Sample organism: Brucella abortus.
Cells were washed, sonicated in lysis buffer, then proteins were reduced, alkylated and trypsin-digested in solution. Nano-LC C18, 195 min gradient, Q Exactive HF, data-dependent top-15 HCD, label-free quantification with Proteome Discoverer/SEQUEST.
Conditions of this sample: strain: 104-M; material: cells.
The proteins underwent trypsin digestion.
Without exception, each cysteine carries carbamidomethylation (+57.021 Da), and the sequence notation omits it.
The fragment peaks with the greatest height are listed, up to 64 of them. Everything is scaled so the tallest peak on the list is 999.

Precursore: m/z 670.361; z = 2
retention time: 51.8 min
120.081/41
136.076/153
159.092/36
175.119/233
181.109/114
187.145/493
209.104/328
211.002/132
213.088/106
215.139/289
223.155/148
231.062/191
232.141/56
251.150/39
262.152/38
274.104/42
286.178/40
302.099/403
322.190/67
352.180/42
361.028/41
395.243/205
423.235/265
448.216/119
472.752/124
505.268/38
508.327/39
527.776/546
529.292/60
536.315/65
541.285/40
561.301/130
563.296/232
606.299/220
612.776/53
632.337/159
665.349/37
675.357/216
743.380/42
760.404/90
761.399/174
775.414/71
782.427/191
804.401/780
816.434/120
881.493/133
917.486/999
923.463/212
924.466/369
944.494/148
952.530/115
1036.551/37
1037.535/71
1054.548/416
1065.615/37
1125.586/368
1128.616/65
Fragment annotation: immonium W at 159.092, y1+ at 175.119, int. AH-CO at 181.109, a2+ at 187.145, int. AH at 209.104, b2+ at 215.139, int. HI-CO at 223.155, int. HI at 251.150, y2+ at 262.152, b3+ at 286.178, int. LAH at 322.190, a4+ at 395.243, b4+ at 423.235, a5+ at 508.327, y8++ at 527.776, b5+ at 536.315, y9++ at 563.296, y5+ at 675.357, b7-H2O+ at 761.399, y6+ at 804.401, y7+ at 917.486, y8+ at 1054.548, y9+ at 1125.586
Putative peptide: TLAHIENWLSR
Posterior probability: 0.99
Calculated mass: 1338.7044 Da
Cleavages seen: 7 of 10
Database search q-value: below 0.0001
Organism: Brucella abortus
Neutral mass: 1338.707 Da
Residues whose order the peaks leave open: T1-L2, N7-L9
Likely co-fragmented peptide: DDALYQAISEGR, charge 2, m/z 669.32; its peaks: b2+ at 231.062, y2+ at 232.141, b3+ at 302.099, y4+ at 448.216, y5+ at 561.301, y6+ at 632.337, y8+ at 923.463, y9+ at 1036.551